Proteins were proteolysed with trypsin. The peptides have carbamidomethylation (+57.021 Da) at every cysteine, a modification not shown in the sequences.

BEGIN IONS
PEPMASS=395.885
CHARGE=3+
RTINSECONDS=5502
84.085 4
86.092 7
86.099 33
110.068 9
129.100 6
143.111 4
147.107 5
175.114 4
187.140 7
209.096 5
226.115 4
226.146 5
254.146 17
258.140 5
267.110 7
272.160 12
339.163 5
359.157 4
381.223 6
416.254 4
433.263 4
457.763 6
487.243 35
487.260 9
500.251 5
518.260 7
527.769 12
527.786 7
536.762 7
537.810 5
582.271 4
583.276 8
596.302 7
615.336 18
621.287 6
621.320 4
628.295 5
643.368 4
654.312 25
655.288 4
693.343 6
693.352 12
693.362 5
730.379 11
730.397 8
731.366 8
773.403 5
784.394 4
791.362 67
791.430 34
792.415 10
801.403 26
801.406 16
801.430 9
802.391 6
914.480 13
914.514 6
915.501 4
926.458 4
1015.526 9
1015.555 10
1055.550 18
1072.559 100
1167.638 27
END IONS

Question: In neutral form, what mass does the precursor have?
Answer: 1184.633 Da. Working: subtract the proton mass 1.00728 from the m/z, then multiply by 3.

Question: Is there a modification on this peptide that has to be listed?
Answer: Nope.

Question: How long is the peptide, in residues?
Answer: Its length is 11 residues.

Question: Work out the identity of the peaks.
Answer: 487.243 y4, 615.336 y5, 730.379 y6, 801.406 y7, 914.480 y8, 1015.555 y9, 1072.559 y10, 272.160 b3, 129.100 y1-H2O, 784.394 y7-NH3, 1055.550 y10-NH3, 527.786 y10-H2O 2+, 254.146 b3-H2O, 86.099 immonium L/I

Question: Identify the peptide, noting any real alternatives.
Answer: IGTLADKPNEK
Confidence: 99%
Alternative assignments: -

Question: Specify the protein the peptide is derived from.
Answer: L-glutamate gamma-semialdehyde dehydrogenase (rocA, A0AAD1G3C2, Helicobacter pylori), residues 815 to 825 (not unique: other genes encoding it, 9).

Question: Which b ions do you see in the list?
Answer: b3.

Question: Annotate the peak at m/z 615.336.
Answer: mz=615.336; ion=y5; description=the last 5 residues (KPNEK), charge 1+

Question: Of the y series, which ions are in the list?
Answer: y4, y5, y6, y7, y8, y9 and y10.